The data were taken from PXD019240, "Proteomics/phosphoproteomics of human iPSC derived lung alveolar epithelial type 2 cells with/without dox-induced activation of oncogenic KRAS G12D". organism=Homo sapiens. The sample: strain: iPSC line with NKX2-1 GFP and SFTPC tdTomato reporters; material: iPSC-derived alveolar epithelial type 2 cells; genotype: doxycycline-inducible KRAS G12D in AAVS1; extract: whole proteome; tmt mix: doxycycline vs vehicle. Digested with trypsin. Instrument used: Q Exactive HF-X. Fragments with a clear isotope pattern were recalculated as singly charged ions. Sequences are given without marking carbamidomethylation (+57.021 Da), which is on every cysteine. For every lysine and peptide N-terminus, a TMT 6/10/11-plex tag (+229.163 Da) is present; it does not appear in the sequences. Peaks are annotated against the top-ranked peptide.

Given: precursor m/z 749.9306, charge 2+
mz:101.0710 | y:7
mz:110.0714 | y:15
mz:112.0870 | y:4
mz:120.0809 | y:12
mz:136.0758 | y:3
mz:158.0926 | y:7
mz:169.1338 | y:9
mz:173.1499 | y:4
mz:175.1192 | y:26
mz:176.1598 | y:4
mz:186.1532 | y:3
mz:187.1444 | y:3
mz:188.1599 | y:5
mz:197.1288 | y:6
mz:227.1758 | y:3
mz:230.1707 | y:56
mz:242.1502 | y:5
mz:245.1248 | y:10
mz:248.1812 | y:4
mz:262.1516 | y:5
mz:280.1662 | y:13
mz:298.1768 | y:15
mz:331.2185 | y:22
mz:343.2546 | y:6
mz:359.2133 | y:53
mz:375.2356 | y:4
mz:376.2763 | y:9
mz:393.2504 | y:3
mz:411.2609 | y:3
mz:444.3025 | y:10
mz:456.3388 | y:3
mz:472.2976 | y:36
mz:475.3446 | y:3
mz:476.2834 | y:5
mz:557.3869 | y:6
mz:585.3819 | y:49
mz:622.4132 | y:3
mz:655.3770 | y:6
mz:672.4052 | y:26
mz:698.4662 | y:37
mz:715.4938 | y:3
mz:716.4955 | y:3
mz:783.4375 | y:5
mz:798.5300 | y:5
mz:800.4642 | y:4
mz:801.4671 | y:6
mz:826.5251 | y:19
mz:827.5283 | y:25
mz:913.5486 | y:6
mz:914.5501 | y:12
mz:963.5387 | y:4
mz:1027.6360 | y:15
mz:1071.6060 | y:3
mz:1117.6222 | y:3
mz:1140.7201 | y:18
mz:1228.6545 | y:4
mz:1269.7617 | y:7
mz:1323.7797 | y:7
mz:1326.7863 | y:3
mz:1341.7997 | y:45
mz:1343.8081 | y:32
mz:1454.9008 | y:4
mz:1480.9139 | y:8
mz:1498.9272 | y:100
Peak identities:
376.2763,y1
343.2546,b1
456.3388,b2
963.5387,b6
136.0758,immonium Y
230.1707,intact tag
Rank 1: LLYCALCK
Confidence: toss-up, 55%
Alternative assignments: TLTPEPAPSLSR via the M+1 peak, long shot, 5%